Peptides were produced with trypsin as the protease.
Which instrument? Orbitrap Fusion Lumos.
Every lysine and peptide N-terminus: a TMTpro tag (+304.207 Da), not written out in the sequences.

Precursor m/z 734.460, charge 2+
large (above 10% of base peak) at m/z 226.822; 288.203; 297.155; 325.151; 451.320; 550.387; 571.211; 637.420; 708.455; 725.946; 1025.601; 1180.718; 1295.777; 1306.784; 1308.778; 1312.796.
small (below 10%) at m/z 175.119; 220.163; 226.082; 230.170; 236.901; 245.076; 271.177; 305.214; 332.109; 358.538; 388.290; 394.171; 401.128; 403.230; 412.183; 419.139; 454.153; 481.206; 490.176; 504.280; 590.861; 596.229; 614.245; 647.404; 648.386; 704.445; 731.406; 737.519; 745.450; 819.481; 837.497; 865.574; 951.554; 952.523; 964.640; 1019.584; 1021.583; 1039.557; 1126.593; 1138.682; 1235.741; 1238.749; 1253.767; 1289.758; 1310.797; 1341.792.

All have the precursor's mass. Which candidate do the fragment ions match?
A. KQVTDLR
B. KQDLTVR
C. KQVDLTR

A. b and y ions matched in the spectrum: 11 for A, 5 for B and 7 for C.

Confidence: 0.95
Ion assignments: 175.119 -> y1 | 271.177 -> y2-NH3 | 288.203 -> y2 | 305.214 -> cleaved tag | 403.230 -> y3 | 504.280 -> y4 | 590.861 -> b5^2+ | 647.404 -> b6^2+ | 725.946 -> precursor-NH3^2+ | 731.406 -> y6 | 737.519 -> b1 | 865.574 -> b2 | 964.640 -> b3 | 1180.718 -> b5